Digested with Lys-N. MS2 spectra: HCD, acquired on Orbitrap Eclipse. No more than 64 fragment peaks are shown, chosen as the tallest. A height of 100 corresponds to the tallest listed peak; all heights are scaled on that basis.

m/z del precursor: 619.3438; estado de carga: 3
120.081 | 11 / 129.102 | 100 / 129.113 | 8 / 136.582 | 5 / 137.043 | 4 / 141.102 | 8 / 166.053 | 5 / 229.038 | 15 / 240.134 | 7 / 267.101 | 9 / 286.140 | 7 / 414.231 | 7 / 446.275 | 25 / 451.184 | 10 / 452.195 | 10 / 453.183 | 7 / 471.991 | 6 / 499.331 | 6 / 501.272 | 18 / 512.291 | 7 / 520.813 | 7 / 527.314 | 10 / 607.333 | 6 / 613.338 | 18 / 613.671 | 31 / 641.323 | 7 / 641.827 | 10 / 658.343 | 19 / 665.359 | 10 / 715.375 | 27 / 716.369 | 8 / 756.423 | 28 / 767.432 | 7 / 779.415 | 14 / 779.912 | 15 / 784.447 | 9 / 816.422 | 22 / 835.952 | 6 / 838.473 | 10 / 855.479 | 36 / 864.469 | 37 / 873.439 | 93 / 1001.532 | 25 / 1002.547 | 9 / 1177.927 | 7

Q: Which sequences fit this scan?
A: KGIDLTQVKGTGPDGRIT (firm)

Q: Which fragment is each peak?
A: {"R immonium": 129.113, "b3-H2O^2": 141.102, "internal GID": 286.140, "b4": 414.231, "y4": 446.275, "y10^2": 501.272, "b10-NH3^2": 512.291, "b10^2": 520.813, "b5": 527.314, "prec-H2O^3": 613.338, "prec-NH3^3": 613.671, "y6-NH3": 641.323, "y6": 658.343, "y13^2": 665.359, "y7": 715.375, "b7": 756.423, "y15^2": 779.415, "y15^2+i": 779.912, "y8": 816.422, "y16^2": 835.952, "b8-NH3": 838.473, "b8": 855.479, "y17^2": 864.469, "y9": 873.439, "y10": 1001.532}

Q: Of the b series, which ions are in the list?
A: b4, b5, b7, b8 and b10.

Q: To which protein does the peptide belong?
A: Dihydrolipoyllysine-residue acetyltransferase component of pyruvate dehydrogenase complex, mitochondrial (DLAT, P10515), residues 368 to 385.